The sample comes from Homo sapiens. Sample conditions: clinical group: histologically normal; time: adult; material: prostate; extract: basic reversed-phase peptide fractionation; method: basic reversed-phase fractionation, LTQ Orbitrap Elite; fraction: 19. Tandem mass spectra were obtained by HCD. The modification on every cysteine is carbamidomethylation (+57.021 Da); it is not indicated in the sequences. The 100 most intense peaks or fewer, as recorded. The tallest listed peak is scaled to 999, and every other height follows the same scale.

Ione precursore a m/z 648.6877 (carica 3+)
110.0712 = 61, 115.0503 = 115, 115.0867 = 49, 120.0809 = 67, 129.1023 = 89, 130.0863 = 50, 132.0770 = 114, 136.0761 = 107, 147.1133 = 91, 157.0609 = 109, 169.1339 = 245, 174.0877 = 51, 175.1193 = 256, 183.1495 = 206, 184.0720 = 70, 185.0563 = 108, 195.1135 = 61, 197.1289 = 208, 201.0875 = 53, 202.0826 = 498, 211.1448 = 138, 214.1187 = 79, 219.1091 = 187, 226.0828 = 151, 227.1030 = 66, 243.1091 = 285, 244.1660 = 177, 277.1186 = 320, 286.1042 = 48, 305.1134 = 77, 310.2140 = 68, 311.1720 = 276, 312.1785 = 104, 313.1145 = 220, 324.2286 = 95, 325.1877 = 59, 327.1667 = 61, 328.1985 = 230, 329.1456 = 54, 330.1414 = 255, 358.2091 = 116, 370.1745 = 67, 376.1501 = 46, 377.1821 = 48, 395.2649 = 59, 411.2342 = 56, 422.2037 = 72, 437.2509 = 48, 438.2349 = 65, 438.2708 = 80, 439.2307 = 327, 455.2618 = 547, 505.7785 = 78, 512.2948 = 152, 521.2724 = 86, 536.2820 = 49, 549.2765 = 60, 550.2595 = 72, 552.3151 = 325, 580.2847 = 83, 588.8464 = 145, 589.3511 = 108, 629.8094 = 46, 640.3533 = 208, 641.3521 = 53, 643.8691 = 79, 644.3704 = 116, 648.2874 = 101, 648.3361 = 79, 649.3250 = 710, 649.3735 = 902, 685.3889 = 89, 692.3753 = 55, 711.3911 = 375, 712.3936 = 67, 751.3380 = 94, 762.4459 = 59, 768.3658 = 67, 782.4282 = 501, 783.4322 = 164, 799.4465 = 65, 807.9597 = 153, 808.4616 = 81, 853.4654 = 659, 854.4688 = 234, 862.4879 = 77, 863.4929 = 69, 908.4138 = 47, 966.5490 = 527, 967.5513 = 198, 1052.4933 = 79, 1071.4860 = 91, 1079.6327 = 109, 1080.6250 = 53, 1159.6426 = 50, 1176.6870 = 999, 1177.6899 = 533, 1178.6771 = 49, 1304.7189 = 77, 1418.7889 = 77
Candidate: SNQPVNQPILAAAQSLHR 99%
Formula: C83H138N28O26 | Calculated monoisotopic mass: 1943.0337 Da | Mass error: +3.9 ppm | Explained intensity: 58% | Bonds covered: 12 of 17 | Organism: Homo sapiens
Ions assigned:
Imm-H 110.0712
internal PV-CO 169.1339
a2 174.0877
y1 175.1193
internal PI-CO 183.1495
b2-H2O 184.0720
b2-NH3 185.0563
internal PV 197.1289
b2 202.0826
internal PI 211.1448
internal VN 214.1187
internal NQ 243.1091
internal PVN 311.1720
internal PVN M+1 312.1785
b3-NH3 313.1145
internal PIL 324.2286
internal QPV 325.1877
b3 330.1414
internal PILA 395.2649
internal NQPV 439.2307
y4 512.2948
internal PVNQP 536.2820
y11²⁺ 588.8464
y11²⁺ M+1 589.3511
y5 640.3533
y5 M+1 641.3521
y12-H2O²⁺ 643.8691
y12-H2O²⁺ M+1 644.3704
y6 711.3911
y6 M+1 712.3936
b7-NH3 751.3380
b7 768.3658
y7 782.4282
y7 M+1 783.4322
y15-NH3²⁺ 799.4465
y15²⁺ 807.9597
y15²⁺ M+1 808.4616
y8 853.4654
y8 M+1 854.4688
y9 966.5490
y9 M+1 967.5513
y10 1079.6327
y11 1176.6870
y11 M+1 1177.6899
y13 1418.7889